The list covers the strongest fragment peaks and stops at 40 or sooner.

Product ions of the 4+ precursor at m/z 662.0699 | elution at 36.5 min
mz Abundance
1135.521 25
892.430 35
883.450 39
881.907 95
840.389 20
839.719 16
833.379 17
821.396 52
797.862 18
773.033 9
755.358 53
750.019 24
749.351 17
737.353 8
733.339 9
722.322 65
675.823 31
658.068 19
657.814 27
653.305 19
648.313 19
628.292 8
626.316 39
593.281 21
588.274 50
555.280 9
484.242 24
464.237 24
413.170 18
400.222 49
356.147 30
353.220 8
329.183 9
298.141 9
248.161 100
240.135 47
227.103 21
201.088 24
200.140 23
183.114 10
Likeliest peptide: KAEAPEEKPAEDSKDQAVEESETK - 99%
Explained intensity: 93% | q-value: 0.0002 | Protein's organism: Nematostella vectensis | Stretches of unproven order: P5-E6, S13-K14, D15-Q16, S21-E22, T23-K24
Ion assignments:
y2	248.161
y16^2	881.907
y6	722.322
b7	755.358
y7	821.396
y16^3	588.274
b4	400.222
b5-H2O^2	240.135
b6	626.316
b8	883.450
y8	892.430
y12^2	675.823
internal-PEE	356.147
parent-NH3^4	657.814
y10	1135.521
y4	464.237
internal-AE	201.088
internal-PEEK	484.242
b2	200.140
y5	593.281
internal-PE	227.103
parent-NH3^4 isotope	658.068
b12^2	648.313
internal-PAED	413.170
y14^2	797.862
y20^3	749.351
y15^2	833.379
y23^3	839.719
b2-NH3	183.114
internal-EAP	298.141
b3	329.183
y13^2	733.339
y21^3	773.033
internal-PAEDSK	628.292
b7-H2O	737.353

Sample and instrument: The sample was sourced from Nematostella vectensis. The study asks how abiotic stress affects venom (toxin) production in the sea anemone Nematostella vectensis from populations along a latitudinal cline. For proteomics, female polyps from a Massachusetts and a North Carolina population were exposed to a combined stress (heat, salinity, UV) or kept at control conditions, and their proteomes were compared by label-free quantification, with control and stress samples run in pairs and technical triplicates. Digest: trypsin. Spectra were acquired by HCD fragmentation; the instrument was Q Exactive.